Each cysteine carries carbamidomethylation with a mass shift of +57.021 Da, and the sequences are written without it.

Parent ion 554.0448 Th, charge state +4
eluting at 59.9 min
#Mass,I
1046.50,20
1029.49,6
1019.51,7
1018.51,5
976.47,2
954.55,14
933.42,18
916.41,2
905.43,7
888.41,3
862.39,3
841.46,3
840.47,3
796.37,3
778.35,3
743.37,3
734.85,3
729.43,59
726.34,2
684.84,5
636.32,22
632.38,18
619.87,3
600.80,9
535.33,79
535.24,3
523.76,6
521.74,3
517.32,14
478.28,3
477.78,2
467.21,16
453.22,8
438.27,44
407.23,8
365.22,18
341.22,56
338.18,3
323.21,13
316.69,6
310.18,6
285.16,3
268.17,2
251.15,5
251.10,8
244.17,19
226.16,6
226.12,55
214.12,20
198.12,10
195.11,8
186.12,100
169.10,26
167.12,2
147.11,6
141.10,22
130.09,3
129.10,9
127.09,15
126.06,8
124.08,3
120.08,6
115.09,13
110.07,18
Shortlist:
- NVASDANHSLHLPQPPPPPPK 0.99
Mods: none
Molecular formula: C99H153N29O29
Precursor error: +5.1 ppm
Protein's organism: Homo sapiens
Measured neutral mass: 2212.150 Da
Stretches of unproven order: N1-V2, S4-L12, P13-Q14
Peak assignments:
mz,ion
110.07,H immonium
129.10,y1-H2O+
130.09,y1-NH3+
147.11,y1+
167.12,internal PP-CO
186.12,a2+
195.11,internal PP
198.12,internal PQ-CO
214.12,b2+
226.12,internal PQ
226.16,y2-H2O+
244.17,y2+
251.15,internal LH
268.17,y5++
285.16,b3+
316.69,y6++
323.21,y3-H2O+
338.18,internal HSL
341.22,y3+
365.22,y7++
438.27,y4+
477.78,y9++
535.33,y5+
632.38,y6+
729.43,y7+
954.55,y9+

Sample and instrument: The sample was prepared from Homo sapiens. Protease for the digest: trypsin. MS/MS fragmentation: HCD.